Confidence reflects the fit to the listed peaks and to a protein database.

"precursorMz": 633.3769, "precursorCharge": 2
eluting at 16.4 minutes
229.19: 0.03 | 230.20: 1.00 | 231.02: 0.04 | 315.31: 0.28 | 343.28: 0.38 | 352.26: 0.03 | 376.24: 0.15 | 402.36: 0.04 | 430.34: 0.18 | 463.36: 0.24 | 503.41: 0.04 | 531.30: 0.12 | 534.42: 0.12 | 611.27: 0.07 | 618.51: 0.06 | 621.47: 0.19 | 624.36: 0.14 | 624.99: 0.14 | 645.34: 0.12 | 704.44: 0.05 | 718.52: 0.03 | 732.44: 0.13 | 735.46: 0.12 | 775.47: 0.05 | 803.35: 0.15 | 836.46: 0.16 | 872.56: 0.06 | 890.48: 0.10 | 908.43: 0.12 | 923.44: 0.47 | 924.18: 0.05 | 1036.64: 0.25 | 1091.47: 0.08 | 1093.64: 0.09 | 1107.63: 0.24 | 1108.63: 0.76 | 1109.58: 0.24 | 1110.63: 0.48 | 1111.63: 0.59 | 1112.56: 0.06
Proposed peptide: [+229.1629]-LSTNSASK[+229.1629] [99%]
Formula: C48[13C]8H98N12[15N]2O18; Cleavages seen: 7 of 7; Source protein: Amino acid transporter heavy chain SLC3A1 (Slc3a1, Q91WV7); Protein positions: 622-629; Organism: Mus musculus; Precursor neutral mass: 1264.739 Da; Order not shown by the fragments: none
Fragment annotation: 376.24: y1; 463.36: y2; 534.42: y3; 621.47: y4; 735.46: y5; 836.46: y6; 923.44: y7; 343.28: b1; 430.34: b2; 531.30: b3; 645.34: b4; 732.44: b5; 803.35: b6; 890.48: b7; 718.52: y5-NH3; 872.56: b7-H2O; 315.31: a1; 402.36: a2; 503.41: a3; 704.44: a5; 775.47: a6; 624.36: precursor-H2O^2+

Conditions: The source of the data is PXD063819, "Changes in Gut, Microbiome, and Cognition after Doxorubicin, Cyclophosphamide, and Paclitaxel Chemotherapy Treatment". Source organism: Mus musculus. Proteolysis: trypsin. Mass spectrometer used: Orbitrap Eclipse. Fragments were measured at unit resolution, so match them within 0.5 m/z.